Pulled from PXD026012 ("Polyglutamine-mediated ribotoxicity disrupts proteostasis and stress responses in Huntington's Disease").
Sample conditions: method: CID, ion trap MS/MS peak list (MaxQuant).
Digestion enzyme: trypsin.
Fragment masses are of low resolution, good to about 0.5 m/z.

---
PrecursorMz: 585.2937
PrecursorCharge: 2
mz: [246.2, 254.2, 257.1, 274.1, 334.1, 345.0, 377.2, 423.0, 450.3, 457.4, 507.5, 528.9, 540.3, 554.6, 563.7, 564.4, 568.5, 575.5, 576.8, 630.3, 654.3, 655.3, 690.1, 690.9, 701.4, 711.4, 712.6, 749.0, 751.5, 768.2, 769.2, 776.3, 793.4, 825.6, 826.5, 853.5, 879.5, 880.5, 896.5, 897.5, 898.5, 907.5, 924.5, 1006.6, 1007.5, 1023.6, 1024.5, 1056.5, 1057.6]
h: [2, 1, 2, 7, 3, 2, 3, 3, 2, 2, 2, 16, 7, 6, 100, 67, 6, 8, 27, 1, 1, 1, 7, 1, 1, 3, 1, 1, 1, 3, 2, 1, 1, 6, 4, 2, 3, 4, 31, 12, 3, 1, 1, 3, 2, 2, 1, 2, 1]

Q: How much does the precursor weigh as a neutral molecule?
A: 1168.573 Da = 2 × (m/z − 1.00728).

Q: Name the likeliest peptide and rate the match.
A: IC[Carbamidomethyl]ANK[Carbamyl]YMVK
Reliability: 0.90

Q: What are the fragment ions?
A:
mz,ion
257.1,b2-NH3
274.1,b2
345.0,b3
377.2,y3
528.9,y8++
540.3,y4
630.3,b5
711.4,y5
793.4,b6
879.5,y7-NH3
896.5,y7
897.5,y7 isotope
1006.6,b8-NH3
1007.5,b8-NH3 isotope
1023.6,b8
1024.5,b8 isotope
1056.5,y8
1057.6,y8 isotope

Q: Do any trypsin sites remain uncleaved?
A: It has none.